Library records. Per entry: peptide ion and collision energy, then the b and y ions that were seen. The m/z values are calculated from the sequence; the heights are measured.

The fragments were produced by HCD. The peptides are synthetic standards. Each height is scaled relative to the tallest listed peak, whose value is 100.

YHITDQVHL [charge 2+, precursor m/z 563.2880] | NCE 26
132.102	1	y1
269.161	36	y2
301.130	100	b2
368.229	3	y3
414.214	32	b3
481.756	50	y8^2
496.288	5	y4
497.741	31	b8^2
515.261	3	b4
611.315	5	y5
630.288	5	b5
712.362	47	y6
758.347	8	b6
825.446	88	y7
857.415	23	b7
962.505	2	y8

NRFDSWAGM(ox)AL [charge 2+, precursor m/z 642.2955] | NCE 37
132.102	17	y1
203.139	19	y2
271.151	8	b2
350.174	4	y3
403.683	5	b6^2
407.196	3	y4
418.220	2	b3
439.201	6	b7^2
467.712	7	b8^2
533.247	32	b4
620.279	25	b5
806.358	35	b6
877.395	26	b7
934.417	100	b8
1081.452	10	b9
1152.489	2	b10

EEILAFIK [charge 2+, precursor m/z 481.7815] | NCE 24
147.113	15	y1
259.092	20	b2
260.197	15	y2
296.197	4	y5^2
352.739	21	y6^2
372.177	4	b3
407.265	40	y3
417.260	1	y7^2
478.302	100	y4
485.261	1	b4
556.298	1	b5
591.386	83	y5
703.366	1	b6
704.471	38	y6
833.513	2	y7

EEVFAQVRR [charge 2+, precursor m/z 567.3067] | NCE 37
175.119	70	y1
259.092	100	b2
279.677	2	y4^2
315.196	10	y5^2
331.220	4	y2
358.161	19	b3
388.730	21	y6^2
430.288	4	y3
438.264	52	y7^2
502.785	28	y8^2
505.229	3	b4
576.266	3	b5
629.384	19	y5
704.325	2	b6
776.453	23	y6
803.393	1	b7
875.521	7	y7
959.495	11	b8

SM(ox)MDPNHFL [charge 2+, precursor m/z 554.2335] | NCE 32
132.102	12	y1
235.075	97	b2
279.170	21	y2
366.115	10	b3
416.229	41	y3
481.142	14	b4
530.272	6	y4
627.325	100	y5
742.352	26	y6
873.392	51	y7

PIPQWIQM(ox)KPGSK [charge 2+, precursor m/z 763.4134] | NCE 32
147.113	4	y1
211.144	7	b2
388.219	19	y4
516.314	4	y5
545.789	3	y9^2
609.819	4	y10^2
658.345	100	y11^2
663.349	3	y6
791.408	10	y7
904.492	8	y8
1090.571	19	y9
1315.683	15	y11

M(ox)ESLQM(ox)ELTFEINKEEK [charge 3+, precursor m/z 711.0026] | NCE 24
147.113	6	y1
276.155	12	y2
277.085	43	b2
324.172	1	y5^2
364.117	11	b3
380.714	2	y6^2
405.198	3	y3
445.235	2	y7^2
477.201	3	b4
518.769	8	y8^2
533.293	2	y4
569.293	13	y9^2
605.260	5	b5
625.835	7	y10^2
647.336	8	y5
752.295	2	b6
760.420	8	y6
763.874	26	y12^2
827.903	33	y13^2
881.338	9	b7
884.445	28	y14^2
889.463	9	y7
927.961	100	y15^2
992.483	14	y16^2
994.422	2	b8
1036.531	11	y8
1095.470	3	b9
1137.579	13	y9
1242.538	1	b10
1371.581	1	b11
1526.741	1	y12

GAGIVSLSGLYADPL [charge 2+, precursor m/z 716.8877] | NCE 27
132.102	13	y1
229.155	100	y2
299.171	7	b4
344.182	13	y3
398.240	5	b5
485.272	3	b6
598.356	4	b7
685.388	4	b8
835.420	2	y8
855.493	6	b10
1018.557	3	b11
1204.621	15	b13

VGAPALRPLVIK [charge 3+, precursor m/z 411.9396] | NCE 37
147.113	100	y1
157.097	75	b2
228.134	7	b3
260.197	39	y2
359.265	4	y3
438.277	22	b9^2
455.316	8	y8^2
503.842	33	y9^2
539.361	6	y10^2
567.872	4	y11^2
569.402	6	y5
725.503	5	y6
838.587	10	y7
875.546	47	b9
909.624	28	y8
1006.677	34	y9

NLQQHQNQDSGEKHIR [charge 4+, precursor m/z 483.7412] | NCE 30
175.119	18	y1
228.134	22	b2
370.214	17	y6^2
413.730	100	y7^2
425.262	35	y3
471.244	22	y8^2
483.571	66	y12^3
526.257	29	y13^3
553.357	16	y4
568.944	40	y14^3
592.294	34	y10^2
606.638	32	y15^3
656.324	29	y11^2
724.853	42	y12^2
941.480	13	y8

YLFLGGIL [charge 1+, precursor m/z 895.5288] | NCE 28
245.186	5	y2
277.155	67	b2
359.229	6	y4
424.223	100	b3
472.313	12	y5
537.307	15	b4
594.329	10	b5
619.381	14	y6
651.350	69	b6
764.434	36	b7

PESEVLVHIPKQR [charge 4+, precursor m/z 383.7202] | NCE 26
152.092	1	y2^2
175.119	4	y1
227.103	17	b2
260.161	4	y6^3
264.666	5	y4^2
293.184	9	y7^3
303.178	10	y2
314.135	14	b3
321.208	5	y5^2
330.878	17	y8^3
363.901	3	y9^3
389.738	78	y6^2
431.272	3	y3
435.926	2	y11^3
439.272	100	y7^2
443.177	76	b4
446.232	5	b8^2
495.814	85	y8^2
502.774	2	b9^2
528.325	94	y4
542.246	39	b5
545.348	13	y9^2
609.870	3	y10^2
641.409	26	y5
655.330	7	b6
754.398	1	b7
778.468	5	y6
877.537	1	y7
891.457	1	b8

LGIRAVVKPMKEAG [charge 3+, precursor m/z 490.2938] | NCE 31
147.076	15	y2
171.113	6	b2
220.653	2	b4^2
284.197	3	b3
305.705	4	b6^2
316.657	70	y6^2
380.705	9	y7^2
404.214	16	y4
419.287	5	b8^2
440.298	4	b4
467.813	7	b9^2
511.335	4	b5
533.334	4	b10^2
535.254	10	y5
597.381	12	b11^2
610.404	39	b6
632.307	100	y6
661.902	12	b12^2
678.395	24	y13^2
709.472	100	b7
760.402	14	y7
837.567	33	b8